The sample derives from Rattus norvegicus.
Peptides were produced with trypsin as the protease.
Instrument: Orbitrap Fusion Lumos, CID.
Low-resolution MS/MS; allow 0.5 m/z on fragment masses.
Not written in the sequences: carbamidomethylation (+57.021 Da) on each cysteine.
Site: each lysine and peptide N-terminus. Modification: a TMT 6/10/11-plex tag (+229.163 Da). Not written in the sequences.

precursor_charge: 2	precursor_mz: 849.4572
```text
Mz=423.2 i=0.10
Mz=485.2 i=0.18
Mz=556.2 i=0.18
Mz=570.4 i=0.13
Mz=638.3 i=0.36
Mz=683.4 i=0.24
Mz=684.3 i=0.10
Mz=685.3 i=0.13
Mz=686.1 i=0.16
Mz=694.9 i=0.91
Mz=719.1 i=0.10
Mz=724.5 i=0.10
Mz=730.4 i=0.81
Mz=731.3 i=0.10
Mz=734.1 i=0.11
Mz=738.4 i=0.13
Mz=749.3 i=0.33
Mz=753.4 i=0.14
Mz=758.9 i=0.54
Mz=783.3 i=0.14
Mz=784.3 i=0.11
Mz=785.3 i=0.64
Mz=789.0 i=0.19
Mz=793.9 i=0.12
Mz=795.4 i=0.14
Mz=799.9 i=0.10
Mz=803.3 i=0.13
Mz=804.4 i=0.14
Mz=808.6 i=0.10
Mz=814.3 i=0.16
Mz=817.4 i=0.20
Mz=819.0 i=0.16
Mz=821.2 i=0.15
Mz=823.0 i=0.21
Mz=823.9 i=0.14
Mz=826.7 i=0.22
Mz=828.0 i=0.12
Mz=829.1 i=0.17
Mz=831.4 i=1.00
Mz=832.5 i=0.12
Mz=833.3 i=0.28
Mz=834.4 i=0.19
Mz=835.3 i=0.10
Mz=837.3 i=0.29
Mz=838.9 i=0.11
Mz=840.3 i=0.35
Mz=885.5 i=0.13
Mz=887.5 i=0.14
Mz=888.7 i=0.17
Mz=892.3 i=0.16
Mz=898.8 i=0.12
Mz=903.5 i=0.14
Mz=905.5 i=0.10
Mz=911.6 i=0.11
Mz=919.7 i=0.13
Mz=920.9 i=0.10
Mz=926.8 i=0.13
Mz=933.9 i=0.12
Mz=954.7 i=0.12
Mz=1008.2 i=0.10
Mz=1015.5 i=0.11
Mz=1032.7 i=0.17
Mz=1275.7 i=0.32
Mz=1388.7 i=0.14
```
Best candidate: GALVLGYEGWLAGY
Chance of being right: 0.90
Modifications: only the fixed ones
Mass error: -1.7 ppm
Explained intensity: 16%
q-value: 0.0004
From protein: Non-selective voltage-gated ion channel VDAC1 (Vdac1, Q9Z2L0)
Location: 140-153
Observed mass: 1696.900 Da
Termini: one end was not made by the enzyme
Residues the ladder does not order: G1-V4, G6-Y7, G9-W10, A12-Y14
Ions assigned:
mz,ion
423.2,y4
795.4,y7
1015.5,y9
570.4,b4
683.4,b5
903.5,b7
1032.7,b8
1275.7,b10
1388.7,b11
885.5,b7-H2O
840.3,precursor-H2O++
684.3,b5 M+1